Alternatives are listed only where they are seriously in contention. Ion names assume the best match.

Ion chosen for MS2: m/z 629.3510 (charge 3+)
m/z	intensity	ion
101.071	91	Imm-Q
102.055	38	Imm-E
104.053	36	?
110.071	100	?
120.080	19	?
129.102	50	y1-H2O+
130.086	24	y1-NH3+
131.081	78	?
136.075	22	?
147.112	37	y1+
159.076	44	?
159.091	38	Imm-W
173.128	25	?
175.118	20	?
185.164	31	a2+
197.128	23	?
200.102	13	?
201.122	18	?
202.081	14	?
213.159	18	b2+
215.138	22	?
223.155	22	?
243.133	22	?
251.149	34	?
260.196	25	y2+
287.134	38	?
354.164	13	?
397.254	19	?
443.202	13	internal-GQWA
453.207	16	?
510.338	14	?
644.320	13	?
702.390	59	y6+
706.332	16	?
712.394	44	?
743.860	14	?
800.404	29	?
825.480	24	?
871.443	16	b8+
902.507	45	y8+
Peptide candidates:
* LVNKGEETISIGQWAIK [highly likely]
Formula: C85H140N22O26
Calculated monoisotopic mass: 1885.0309 Da
Error: +0.1 ppm
From protein: BMA-LMN-1, isoform c (Bma-lmn-1, A0A1I9G628)
Residues: 487-503
Protein's organism: Brugia malayi
Order not fixed by the main ion series: L1-V2, N3-T8, S10-I11, G12-A15
Likely co-fragmented peptide: SAQLEAMSNELSDLHIK [z=3] - b2+ 159.076, b3+ 287.134, y3+ 397.254, y4+ 510.338, y6+ 712.394, y7+ 825.480

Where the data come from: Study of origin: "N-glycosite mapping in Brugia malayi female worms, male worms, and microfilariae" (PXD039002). The sample was sourced from Brugia malayi. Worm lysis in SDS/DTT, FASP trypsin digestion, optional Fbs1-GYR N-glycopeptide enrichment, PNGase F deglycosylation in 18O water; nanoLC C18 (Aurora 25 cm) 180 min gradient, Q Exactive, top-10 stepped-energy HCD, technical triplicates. Recorded for this sample: material: whole worms; time: adult male; treatment: PNGase F deglycosylation in 18O water; extract: total tryptic peptides (no enrichment). Proteolytic enzyme: trypsin. The data come from Q Exactive.